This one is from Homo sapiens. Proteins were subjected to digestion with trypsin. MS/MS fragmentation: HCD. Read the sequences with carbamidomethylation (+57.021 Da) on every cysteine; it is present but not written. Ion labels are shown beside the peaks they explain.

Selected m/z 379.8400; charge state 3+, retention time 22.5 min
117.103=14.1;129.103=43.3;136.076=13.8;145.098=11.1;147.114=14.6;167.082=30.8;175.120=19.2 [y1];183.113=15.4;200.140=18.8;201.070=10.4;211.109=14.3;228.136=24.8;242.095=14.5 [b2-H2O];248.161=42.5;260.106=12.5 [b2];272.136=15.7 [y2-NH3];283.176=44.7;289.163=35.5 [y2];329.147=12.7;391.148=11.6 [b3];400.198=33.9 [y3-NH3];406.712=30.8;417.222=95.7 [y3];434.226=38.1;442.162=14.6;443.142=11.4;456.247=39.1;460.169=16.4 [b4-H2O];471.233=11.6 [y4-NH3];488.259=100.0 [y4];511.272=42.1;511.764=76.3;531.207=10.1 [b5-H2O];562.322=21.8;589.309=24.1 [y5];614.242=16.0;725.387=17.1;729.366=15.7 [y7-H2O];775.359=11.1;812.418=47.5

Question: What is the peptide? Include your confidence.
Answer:
* QMMSATAQNR (highly likely, 90%)

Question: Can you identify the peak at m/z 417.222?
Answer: The signal at m/z 417.222 is annotated y3: the last 3 residues (QNR), charge 1+.

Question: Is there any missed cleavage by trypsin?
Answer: Zero.

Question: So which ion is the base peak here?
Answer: m/z 488.259, ion y4, the last 4 residues (AQNR), charge 1+.

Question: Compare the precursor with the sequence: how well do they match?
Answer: We calculate m/z 379.8428, so the error is -7.5 ppm.